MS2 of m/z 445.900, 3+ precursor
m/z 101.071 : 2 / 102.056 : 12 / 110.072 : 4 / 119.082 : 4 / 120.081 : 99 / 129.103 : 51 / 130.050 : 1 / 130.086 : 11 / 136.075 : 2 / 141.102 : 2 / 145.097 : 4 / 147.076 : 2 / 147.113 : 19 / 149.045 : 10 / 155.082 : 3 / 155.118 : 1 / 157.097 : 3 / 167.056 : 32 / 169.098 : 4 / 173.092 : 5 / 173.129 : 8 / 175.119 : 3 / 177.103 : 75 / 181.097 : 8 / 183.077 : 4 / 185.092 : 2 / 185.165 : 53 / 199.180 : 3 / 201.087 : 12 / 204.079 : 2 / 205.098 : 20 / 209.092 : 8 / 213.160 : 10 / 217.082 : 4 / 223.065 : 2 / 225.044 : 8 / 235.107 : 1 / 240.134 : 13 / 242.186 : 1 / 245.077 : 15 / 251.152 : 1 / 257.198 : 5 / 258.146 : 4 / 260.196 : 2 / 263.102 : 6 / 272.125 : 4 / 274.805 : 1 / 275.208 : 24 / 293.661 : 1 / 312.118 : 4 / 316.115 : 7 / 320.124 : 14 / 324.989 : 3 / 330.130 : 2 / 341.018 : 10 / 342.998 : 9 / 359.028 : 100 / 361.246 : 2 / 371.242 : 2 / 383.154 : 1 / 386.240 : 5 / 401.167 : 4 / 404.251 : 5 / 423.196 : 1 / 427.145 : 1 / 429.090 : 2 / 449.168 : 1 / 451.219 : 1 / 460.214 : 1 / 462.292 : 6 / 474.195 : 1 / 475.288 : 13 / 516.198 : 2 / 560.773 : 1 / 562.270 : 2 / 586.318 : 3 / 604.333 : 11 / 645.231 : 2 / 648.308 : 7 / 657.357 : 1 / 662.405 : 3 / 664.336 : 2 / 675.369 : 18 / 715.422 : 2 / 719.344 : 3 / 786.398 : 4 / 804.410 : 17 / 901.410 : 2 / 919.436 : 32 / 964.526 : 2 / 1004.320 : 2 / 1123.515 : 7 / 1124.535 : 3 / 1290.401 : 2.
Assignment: IVGFDEAEAEKK
Match confidence: very strong, 99%
Calculated mass: 1334.6718 Da
Share of listed intensity explained: 48%
Bonds covered: 9 of 11
Protein match: Aspartate--tRNA(Asp/Asn) ligase (aspS, S6A155)
Protein positions: 505-516
Measured neutral mass: 1334.678 Da
Marked peaks:
120.081  Imm-F
185.165  a2
129.103  y1-H2O
919.436  y8
275.208  y2
147.113  y1
675.369  y6
804.410  y7
320.124  int(GFD)
475.288  y4
102.056  Imm-E
604.333  y5
130.086  y1-NH3
213.160  b2
316.115  int(DEA)
257.198  y2-H2O
386.240  y3-H2O
404.251  y3
272.125  int(AEA)
786.398  y7-H2O
312.118  int(EAE-H2O)
401.167  int(EAEA)
586.318  y5-H2O
330.130  int(EAE)
562.270  y10 2+
293.661  y5-H2O 2+
449.168  int(GFDE)
657.357  y6-H2O
242.186  a3
451.219  y8-H2O 2+

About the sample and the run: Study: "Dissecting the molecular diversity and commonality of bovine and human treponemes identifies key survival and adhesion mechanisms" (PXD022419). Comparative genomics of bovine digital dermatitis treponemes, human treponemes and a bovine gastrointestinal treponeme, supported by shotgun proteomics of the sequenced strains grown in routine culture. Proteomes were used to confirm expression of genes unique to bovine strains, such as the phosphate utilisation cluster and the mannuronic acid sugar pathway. Recorded for this sample: organism: Treponema pedis; material: cell pellet. The digestion used trypsin. Run on Q Exactive.